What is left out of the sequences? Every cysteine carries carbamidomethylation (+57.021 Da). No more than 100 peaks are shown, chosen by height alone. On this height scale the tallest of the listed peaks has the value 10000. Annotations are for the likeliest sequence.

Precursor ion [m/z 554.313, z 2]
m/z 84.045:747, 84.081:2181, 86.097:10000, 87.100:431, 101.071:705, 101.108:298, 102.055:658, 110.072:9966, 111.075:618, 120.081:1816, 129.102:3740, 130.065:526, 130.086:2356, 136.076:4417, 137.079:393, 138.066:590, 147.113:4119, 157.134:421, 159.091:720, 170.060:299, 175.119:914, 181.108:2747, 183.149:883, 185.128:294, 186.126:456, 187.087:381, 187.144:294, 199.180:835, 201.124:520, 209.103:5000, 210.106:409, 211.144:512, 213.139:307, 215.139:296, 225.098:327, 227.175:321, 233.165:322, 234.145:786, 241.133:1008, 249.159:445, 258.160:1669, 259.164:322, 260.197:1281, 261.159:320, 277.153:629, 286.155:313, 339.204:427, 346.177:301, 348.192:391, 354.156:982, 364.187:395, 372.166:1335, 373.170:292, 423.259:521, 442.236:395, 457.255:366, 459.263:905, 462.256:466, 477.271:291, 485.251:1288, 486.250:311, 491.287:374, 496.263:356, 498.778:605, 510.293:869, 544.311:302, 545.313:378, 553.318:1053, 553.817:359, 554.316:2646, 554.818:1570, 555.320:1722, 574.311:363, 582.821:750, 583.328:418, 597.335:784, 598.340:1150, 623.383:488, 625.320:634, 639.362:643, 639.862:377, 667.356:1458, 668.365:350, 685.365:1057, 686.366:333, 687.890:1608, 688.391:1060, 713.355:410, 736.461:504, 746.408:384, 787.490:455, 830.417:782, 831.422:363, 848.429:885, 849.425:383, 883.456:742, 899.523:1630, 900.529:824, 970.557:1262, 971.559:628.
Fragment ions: 147.113 y1 | 260.197 y2 | 423.259 y3 | 510.293 y4 | 623.383 y5 | 736.461 y6 | 899.523 y7 | 970.557 y8 | 209.103 b2 | 372.166 b3 | 485.251 b4 | 598.340 b5 | 685.365 b6 | 848.429 b7 | 129.102 y1-H2O | 130.086 y1-NH3 | 477.271 y8-NH3^2 | 354.156 b3-H2O | 667.356 b6-H2O | 830.417 b7-H2O | 181.108 a2 | 457.255 a4 | 545.313 p-H2O^2 | 554.316 p^2 | 199.180 internal II-CO | 201.124 internal IS | 227.175 internal II | 249.159 internal YI-CO | 277.153 internal YI | 346.177 internal ISY-H2O | 348.192 internal AYI | 364.187 internal ISY | 84.081 imm. K-NH3 | 86.097 imm. L/I | 101.108 imm. K | 110.072 imm. H | 136.076 imm. Y | 87.100 imm. L/I iso1 | 111.075 imm. H iso1 | 137.079 imm. Y iso1 | 210.106 b2 iso1 | 373.170 b3 iso1 | 486.250 b4 iso1 | 554.818 p^2 iso1 | 555.320 p^2 iso2 | 668.365 b6-H2O iso1 | 686.366 b6 iso1 | 831.422 b7-H2O iso1 | 849.425 b7 iso1 | 900.529 y7 iso1 | 971.559 y8 iso1
Potential peptides: {"HAYIISYLK": "high"}
Molecular formula: C54H82N12O13
Calculated mass: 1106.6124 Da
Matched intensity: 72%
Bonds covered: 8 of 8
Precursor neutral mass: 1106.611 Da

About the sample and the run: The material is from Homo sapiens. Experimental condition: run type: fraction series; strain: MHCC97H; material: cells; health: hepatocellular carcinoma; method: Q Exactive, data-dependent LC-MS/MS; fraction: fraction 14. Dissociation method: HCD.